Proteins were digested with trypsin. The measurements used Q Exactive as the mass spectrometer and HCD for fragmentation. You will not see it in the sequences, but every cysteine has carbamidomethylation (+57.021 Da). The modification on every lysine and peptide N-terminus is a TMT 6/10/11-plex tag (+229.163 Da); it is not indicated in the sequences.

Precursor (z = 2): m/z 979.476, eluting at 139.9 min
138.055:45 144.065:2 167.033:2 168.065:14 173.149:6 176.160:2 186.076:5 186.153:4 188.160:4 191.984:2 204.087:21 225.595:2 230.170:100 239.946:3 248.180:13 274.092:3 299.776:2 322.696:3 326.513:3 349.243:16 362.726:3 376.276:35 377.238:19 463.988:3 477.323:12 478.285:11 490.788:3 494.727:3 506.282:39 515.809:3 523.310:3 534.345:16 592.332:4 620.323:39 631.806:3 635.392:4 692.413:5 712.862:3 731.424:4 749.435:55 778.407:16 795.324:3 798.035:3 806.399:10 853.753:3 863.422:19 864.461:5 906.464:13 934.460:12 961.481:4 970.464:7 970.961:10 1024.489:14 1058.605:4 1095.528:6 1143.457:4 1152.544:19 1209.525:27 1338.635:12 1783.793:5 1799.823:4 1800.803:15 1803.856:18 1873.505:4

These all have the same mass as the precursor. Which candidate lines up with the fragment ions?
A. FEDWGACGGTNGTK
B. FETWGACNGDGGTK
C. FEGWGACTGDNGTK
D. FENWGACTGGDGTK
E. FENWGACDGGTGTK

E fits best.

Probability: 99%
Annotated peaks:
230.170	tag ion
749.435	y6
620.323	b3
506.282	b2
376.276	y1
1209.525	b8
1152.544	y10
863.422	b5
377.238	b1
534.345	y3
349.243	a1
778.407	a4
1024.489	y8
906.464	a6
477.323	y2
1338.635	y11
934.460	b6
478.285	a2
806.399	b4
970.961	prec-NH3^2+
970.464	prec-H2O^2+
1095.528	y9
692.413	y5
864.461	y7
592.332	a3
731.424	y6-H2O
635.392	y4